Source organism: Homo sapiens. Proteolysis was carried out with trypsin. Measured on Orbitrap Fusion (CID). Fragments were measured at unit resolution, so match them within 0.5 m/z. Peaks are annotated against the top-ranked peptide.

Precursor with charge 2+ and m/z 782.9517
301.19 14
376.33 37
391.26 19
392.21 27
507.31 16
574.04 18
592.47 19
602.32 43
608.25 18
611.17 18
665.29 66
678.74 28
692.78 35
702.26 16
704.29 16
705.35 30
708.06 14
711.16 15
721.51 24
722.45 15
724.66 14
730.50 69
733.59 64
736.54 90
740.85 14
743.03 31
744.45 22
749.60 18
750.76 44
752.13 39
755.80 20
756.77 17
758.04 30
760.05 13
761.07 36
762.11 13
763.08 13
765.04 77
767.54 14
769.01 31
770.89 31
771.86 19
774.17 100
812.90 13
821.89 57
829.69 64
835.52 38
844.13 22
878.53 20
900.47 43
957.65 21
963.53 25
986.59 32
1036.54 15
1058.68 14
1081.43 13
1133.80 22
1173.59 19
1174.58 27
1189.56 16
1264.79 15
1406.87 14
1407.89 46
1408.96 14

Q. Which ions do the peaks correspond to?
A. 376.33 (y1), 507.31 (y2), 608.25 (y3), 665.29 (y4), 736.54 (y5), 835.52 (y6), 963.53 (y7), 1133.80 (y8), 1264.79 (y9), 301.19 (b1), 602.32 (b3), 730.50 (b4), 829.69 (b5), 900.47 (b6), 957.65 (b7), 1058.68 (b8), 1189.56 (b9), 774.17 (precursor-18^2+)

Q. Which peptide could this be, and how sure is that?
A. (tmt)-AMK(ac)QVAGTMK(tmt) - very high

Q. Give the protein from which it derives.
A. ATP synthase F(1) complex subunit alpha, mitochondrial (ATP5F1A, P25705), residues 425 to 434.

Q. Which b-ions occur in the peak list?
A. b1, b3, b4, b5, b6, b7, b8 and b9.

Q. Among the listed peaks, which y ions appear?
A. y1, y2, y3, y4, y5, y6, y7, y8 and y9.

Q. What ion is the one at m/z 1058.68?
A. It is b8 at m/z 1058.68: the first 8 residues (AMKQVAGT), charge 1+.